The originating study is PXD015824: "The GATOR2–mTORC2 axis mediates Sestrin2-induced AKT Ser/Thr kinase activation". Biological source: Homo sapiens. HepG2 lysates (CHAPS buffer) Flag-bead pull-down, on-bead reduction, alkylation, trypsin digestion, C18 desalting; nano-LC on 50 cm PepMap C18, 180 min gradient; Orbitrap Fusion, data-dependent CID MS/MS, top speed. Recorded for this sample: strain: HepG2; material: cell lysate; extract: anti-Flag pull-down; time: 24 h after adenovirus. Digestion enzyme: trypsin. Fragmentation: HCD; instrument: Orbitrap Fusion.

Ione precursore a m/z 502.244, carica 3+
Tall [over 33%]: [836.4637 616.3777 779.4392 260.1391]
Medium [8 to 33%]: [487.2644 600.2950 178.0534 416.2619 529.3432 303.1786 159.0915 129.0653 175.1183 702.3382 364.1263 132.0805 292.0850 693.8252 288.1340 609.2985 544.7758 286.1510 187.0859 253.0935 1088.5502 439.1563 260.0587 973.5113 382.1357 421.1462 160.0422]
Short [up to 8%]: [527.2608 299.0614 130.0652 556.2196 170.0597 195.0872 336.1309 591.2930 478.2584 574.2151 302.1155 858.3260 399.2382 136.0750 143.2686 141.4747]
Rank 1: TWEDHGYSLIQR
Est. probability: 99%
Alternative assignments: none
Mods: none
Protein: Sestrin-2 (SESN2, P58004)
Position in protein: 343-354
Cleavage: one end was not made by the enzyme
Order taken from the database: none
Peak annotations: y7 (836.4637); y5 (616.3777); y6 (779.4392); a2 (260.1391); y8²⁺ (487.2644); y10-H2O²⁺ (600.2950); y3 (416.2619); y4 (529.3432); y2 (303.1786); immonium W (159.0915); y1 (175.1183); y11²⁺ (702.3382); int EDH-H2O (364.1263); y11-NH3²⁺ (693.8252); b2 (288.1340); y10²⁺ (609.2985); y9²⁺ (544.7758); y2-NH3 (286.1510); int DH (253.0935); y9 (1088.5502); int EDHG (439.1563); y8 (973.5113); int EDH (382.1357); int HG (195.0872); y8-H2O²⁺ (478.2584); y3-NH3 (399.2382); immonium Y (136.0750)